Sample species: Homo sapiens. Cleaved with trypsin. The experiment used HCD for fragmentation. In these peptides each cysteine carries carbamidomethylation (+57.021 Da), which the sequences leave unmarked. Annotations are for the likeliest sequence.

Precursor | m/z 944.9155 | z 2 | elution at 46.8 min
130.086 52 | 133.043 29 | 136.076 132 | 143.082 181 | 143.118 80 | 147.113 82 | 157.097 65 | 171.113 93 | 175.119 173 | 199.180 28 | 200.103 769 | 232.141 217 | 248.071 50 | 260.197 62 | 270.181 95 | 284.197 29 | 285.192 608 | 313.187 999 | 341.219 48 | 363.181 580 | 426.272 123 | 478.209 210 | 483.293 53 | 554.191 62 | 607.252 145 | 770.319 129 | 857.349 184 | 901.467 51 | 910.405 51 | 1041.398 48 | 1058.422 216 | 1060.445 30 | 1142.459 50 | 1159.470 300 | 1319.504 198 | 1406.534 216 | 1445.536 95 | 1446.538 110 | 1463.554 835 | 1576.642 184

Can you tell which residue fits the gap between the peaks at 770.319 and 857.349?
The step is 87.030; serine (S) has residue mass 87.032 and matches it.

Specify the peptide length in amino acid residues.
17 residues.

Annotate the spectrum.
133.043 (immonium C(cam)) | 136.076 (immonium Y) | 143.082 (b1) | 143.118 (int GL-CO) | 171.113 (int GL) | 175.119 (y1) | 200.103 (b2) | 232.141 (y2) | 248.071 (int SC) | 284.197 (int GLI) | 285.192 (a3) | 313.187 (b3) | 341.219 (int GLIG) | 363.181 (y3) | 426.272 (b4) | 478.209 (y4) | 483.293 (b5) | 607.252 (y5) | 770.319 (y6) | 857.349 (y7) | 1041.398 (y9-NH3) | 1058.422 (y9) | 1159.470 (y10) | 1319.504 (y11) | 1406.534 (y12) | 1445.536 (y13-H2O) | 1446.538 (y13-NH3) | 1463.554 (y13) | 1576.642 (y14)

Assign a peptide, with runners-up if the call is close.
* [Carbamyl]-VGLIGSCTNSSYEDMGR [99%]

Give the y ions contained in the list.
y1, y2, y3, y4, y5, y6, y7, y9, y10, y11, y12, y13 and y14.

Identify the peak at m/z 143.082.
The annotation at m/z 143.082 is b1, which stands for the first residue (V), charge 1+.